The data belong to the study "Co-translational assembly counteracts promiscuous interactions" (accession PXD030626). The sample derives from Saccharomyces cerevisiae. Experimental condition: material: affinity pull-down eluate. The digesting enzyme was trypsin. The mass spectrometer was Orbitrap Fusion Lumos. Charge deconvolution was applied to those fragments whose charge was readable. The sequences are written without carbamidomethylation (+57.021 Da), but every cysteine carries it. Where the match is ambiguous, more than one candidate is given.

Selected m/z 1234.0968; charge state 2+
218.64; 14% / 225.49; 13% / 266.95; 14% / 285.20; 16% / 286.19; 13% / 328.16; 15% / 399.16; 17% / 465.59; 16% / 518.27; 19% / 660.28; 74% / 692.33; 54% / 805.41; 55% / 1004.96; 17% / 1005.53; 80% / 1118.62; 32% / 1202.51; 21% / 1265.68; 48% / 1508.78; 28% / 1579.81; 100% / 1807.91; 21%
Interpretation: (+27.99)-QANGNFDIANEFISILSSANGTR
How sure: about even, 40%
Runners-up: -
Measured neutral mass: 2466.179 Da
Fragment annotation:
- y15, 1579.81
- y10, 1005.53
- b6, 660.28
- y8, 805.41
- y7, 692.33
- y12, 1265.68
- y11, 1118.62
- y14, 1508.78
- b11, 1202.51
- y17, 1807.91
- y5, 518.27
- b4, 399.16